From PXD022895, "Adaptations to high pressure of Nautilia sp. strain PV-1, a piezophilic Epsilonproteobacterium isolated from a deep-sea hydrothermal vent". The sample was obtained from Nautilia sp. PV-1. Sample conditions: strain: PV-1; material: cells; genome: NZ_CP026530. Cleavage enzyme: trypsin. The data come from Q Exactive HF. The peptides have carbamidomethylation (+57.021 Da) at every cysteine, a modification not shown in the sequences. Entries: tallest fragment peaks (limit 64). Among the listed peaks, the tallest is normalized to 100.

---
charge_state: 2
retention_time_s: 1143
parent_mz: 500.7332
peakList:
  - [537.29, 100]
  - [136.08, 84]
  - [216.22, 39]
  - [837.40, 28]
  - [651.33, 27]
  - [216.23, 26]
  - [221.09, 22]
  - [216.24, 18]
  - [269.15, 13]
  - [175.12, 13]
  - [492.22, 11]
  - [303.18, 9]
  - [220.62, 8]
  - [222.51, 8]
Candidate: YGENPHQR
Certainty: 0.99
Next best: -
Calculated monoisotopic mass: 999.4522 Da | Error: -0.4 ppm | Explained intensity: 76% | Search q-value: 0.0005 | Source protein: Bifunctional purine biosynthesis protein PurH (purH, B9L973) | Measured neutral mass: 999.452 Da
Fragment matches: Imm-Y (136.08); y1 (175.12); b2 (221.09); y4 2+ (269.15); y2 (303.18); parent-NH3 2+ (492.22); y4 (537.29); y5 (651.33); y7 (837.40)